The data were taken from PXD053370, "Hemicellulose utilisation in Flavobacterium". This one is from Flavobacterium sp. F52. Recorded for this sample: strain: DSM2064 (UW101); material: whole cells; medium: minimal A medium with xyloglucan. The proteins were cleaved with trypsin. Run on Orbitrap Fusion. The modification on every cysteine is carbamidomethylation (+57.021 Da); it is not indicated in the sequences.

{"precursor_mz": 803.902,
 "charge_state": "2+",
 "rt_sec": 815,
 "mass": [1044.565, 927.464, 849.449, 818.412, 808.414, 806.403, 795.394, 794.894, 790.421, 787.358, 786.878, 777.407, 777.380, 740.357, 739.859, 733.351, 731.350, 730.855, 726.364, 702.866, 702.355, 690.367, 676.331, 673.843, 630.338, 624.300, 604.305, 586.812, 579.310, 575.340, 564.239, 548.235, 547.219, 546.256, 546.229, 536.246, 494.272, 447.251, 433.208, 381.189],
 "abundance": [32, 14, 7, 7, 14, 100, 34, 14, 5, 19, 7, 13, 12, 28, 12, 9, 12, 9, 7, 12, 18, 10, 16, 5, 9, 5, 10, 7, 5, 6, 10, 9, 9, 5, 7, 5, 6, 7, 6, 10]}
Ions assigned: 604.305 [y5], 927.464 [y8 +HSV], 739.859 [y12 2+], 381.189 [b3 +KHD], 494.272 [b4 +L], 730.855 [b12 2+], 731.350 [y12-NH3 2+], 795.394 [prec-NH3 2+]
Best match: KHDLWHSVNQNTK [0.99]
Elemental formula: C70H107N23O21 | Cleavages seen: 6 of 12 | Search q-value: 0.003 | Observed mass: 1605.789 Da | Order not shown by the fragments: H2-D3, H6-V8, N9-T12